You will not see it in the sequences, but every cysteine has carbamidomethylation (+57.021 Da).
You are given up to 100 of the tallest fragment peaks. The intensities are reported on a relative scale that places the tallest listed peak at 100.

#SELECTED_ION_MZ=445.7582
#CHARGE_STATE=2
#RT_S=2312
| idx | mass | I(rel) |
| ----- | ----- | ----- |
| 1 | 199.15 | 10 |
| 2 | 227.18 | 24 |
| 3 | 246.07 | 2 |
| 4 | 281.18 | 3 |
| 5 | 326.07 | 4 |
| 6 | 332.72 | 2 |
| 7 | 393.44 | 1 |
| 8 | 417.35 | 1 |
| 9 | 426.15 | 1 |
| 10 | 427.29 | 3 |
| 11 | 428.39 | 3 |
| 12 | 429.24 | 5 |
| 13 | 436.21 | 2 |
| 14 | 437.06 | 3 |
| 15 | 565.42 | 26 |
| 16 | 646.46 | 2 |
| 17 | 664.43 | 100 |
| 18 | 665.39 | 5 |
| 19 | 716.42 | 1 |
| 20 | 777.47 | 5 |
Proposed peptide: LLVDGFAR
Assignment confidence: near certain, 99%
Lower-ranked matches: n/a
PTMs: none | Formula: C41H67N11O11 | Theoretical neutral mass: 889.5022 Da | Precursor error: -0.3 ppm | Matched intensity: 88% | Precursor neutral mass: 889.502 Da
Explained peaks:
199.15  a2
227.18  b2
326.07  b3
437.06  precursor-H2O++
565.42  y5
664.43  y6
665.39  y6 isotope
716.42  b7
777.47  y7

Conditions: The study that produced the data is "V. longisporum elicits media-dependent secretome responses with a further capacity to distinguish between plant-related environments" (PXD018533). Source organism: Verticillium longisporum. Sample conditions: strain: Vl43; material: culture supernatant (exoproteome); medium: simulated xylem medium; time: 4 days in test medium after 4 days pre-culture. Proteins were proteolysed with trypsin. MS instrument: LTQ Orbitrap Velos | fragmentation: CID. MS2 resolution: low (0.5 m/z tolerance).